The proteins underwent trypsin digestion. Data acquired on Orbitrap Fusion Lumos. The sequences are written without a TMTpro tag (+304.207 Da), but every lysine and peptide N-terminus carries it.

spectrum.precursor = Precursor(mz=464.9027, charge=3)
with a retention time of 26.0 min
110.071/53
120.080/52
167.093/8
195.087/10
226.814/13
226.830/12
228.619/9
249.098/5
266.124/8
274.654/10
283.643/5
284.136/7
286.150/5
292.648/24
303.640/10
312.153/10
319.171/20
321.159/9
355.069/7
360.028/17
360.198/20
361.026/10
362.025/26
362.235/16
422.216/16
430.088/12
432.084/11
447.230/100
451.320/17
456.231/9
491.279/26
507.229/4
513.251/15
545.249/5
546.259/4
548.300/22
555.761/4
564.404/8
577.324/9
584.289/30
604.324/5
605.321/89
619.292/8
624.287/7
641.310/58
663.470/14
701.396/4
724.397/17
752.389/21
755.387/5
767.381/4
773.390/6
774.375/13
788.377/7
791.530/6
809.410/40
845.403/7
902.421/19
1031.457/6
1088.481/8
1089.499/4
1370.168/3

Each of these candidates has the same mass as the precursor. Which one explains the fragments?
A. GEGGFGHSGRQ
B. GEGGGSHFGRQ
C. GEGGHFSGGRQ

A
Matching the b and y ions to the spectrum gives 16 for A, 9 for B and 9 for C.

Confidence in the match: almost certain
Labelled peaks: H immonium (110.071); F immonium (120.080); internal GH-28 (167.093); internal GH (195.087); y5-18^2 (283.643); y5-17^2 (284.136); y2-17 (286.150); y5^2 (292.648); y6-18^2 (312.153); y6^2 (321.159); y3 (360.198); b1 (362.235); y4 (447.230); b2 (491.279); y10-18^2 (507.229); b3 (548.300); a4 (577.324); y5 (584.289); b4 (605.321); y6-17 (624.287); y6 (641.310); a5 (724.397); b5 (752.389); y7 (788.377); b6 (809.410); y8 (845.403); y9 (902.421); y10 (1031.457)